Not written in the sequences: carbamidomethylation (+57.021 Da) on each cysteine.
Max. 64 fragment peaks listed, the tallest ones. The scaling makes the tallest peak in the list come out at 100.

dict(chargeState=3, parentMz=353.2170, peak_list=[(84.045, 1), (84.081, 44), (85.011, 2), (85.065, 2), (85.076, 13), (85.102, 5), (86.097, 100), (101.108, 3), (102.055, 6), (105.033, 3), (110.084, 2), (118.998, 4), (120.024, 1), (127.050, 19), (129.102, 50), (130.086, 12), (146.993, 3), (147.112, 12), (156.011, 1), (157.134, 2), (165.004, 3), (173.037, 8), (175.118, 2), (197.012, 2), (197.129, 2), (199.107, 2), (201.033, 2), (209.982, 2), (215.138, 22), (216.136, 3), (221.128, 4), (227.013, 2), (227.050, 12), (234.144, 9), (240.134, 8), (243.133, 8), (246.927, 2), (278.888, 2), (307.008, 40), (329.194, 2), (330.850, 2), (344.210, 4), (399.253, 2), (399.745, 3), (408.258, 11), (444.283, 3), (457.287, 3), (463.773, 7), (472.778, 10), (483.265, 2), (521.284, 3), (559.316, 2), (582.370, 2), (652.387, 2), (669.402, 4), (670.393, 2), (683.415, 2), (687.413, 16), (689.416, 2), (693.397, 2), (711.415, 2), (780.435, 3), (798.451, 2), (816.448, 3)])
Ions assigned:
ion	m/z
y1 +K	147.112
y2 +S	234.144
y4 +PI	444.283
y6 +SR	687.413
y6++	344.210
y7++ +K	408.258
y8++ +E	472.778
b2 +LE	243.133
b6	711.415
y1-H2O	129.102
y1-NH3	130.086
y2-H2O	216.136
y5-H2O	582.370
y6-H2O	669.402
y6-NH3	670.393
y7-H2O++	399.253
y7-NH3++	399.745
y8-H2O++	463.773
b6-H2O	693.397
a2	215.138
a6	683.415
Imm-E-H2O	84.045
Imm-K-NH3	84.081
Imm-L/I	86.097
Imm-K	101.108
Imm-E	102.055
ID: LEKSRPISK
Probability correct: 99%
Mods: none
Formula: C46H84N14O14
Intensity explained: 66%
Neutral mass: 1056.629 Da
Order not fixed by the main ion series: S4-R5

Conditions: The material is from Arabidopsis thaliana. Digestion of the proteins employed trypsin. The spectra were recorded on Q Exactive.